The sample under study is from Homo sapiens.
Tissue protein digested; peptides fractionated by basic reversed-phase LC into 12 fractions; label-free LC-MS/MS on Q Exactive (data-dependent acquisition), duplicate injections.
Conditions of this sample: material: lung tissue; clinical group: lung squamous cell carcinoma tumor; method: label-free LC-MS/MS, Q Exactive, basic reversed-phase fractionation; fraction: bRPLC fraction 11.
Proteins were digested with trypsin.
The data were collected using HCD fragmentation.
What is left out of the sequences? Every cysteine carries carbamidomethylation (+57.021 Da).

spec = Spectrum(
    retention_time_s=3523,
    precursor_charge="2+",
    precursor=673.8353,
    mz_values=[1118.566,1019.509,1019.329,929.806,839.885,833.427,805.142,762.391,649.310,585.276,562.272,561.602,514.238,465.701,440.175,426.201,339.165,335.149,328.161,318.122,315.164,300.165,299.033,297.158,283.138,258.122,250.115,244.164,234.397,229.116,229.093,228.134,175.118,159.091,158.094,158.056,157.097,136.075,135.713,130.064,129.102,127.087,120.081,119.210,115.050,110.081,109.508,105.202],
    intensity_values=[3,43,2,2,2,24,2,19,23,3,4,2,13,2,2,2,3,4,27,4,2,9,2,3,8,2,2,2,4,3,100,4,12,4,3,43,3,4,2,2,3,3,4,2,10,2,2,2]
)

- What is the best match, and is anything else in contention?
  [Carbamyl]-NAVWALSNLCR 0.99

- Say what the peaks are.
  b1 158.056
y1-NH3 158.094
Imm-W 159.091
y1 175.118
internal NL 228.134
b2 229.093
internal WA 258.122
internal LSN-H2O 297.158
a3 300.165
internal LSN 315.164
y2-NH3 318.122
b3 328.161
y2 335.149
b4 514.238
y4 562.272
b5 585.276
y5 649.310
y6 762.391
y7 833.427
y8 1019.509
y9 1118.566

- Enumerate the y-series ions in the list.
  y1, y2, y4, y5, y6, y7, y8 and y9.

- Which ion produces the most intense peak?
  At m/z 229.093 the ion is b2, which denotes the first 2 residues (NA), charge 1+.

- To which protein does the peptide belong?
  Importin subunit alpha-5 (KPNA1, P52294), residues 231 to 241 (shared; other genes: 2).